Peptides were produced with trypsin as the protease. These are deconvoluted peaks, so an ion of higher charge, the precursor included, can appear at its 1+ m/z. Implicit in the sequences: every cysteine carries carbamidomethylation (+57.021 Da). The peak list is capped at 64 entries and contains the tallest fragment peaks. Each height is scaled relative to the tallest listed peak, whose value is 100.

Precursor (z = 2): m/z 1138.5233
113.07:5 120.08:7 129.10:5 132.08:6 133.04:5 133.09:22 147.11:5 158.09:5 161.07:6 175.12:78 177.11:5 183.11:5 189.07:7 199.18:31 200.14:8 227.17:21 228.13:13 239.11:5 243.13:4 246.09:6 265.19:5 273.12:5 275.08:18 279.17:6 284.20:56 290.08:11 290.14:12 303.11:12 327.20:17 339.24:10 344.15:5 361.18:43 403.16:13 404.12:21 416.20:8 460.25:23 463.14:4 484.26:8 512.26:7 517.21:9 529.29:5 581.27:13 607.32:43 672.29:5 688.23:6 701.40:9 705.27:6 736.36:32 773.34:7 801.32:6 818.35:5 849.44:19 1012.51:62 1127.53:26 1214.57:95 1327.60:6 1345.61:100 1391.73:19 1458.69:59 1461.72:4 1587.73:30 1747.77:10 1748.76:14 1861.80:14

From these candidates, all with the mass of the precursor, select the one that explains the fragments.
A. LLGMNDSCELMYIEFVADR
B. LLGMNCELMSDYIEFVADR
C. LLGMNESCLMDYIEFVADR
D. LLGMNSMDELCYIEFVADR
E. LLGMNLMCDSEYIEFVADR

(B)
Compare the matched b and y ions: 13 for A, 18 for B, 14 for C, 13 for D and 13 for E.

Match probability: 0.99
Fragment annotation: 1345.61 y11, 1214.57 y10, 175.12 y1, 1012.51 y8, 1458.69 y12, 284.20 b3, 607.32 y5, 361.18 y3, 736.36 y6, 199.18 a2, 1587.73 y13, 1127.53 y9, 460.25 y4, 227.17 b2, 404.12 int. NCE, 849.44 y7, 275.08 int. NC, 1861.80 y15, 403.16 int. CEL, 303.11 int. GMN, 290.14 y2, 290.08 int. CE, 1747.77 y14, 517.21 int. NCEL, 416.20 int. LGMN, 189.07 int. GM, 512.26 b5-NH3, 120.08 imm. F, 161.07 int. GM-CO, 246.09 int. MN, 1327.60 y11-H2O, 801.32 b7-NH3, 273.12 y2-NH3, 344.15 y3-NH3, 818.35 b7, 158.09 y1-NH3, 133.04 imm. C(cam), 463.14 int. GMNC, 243.13 int. EL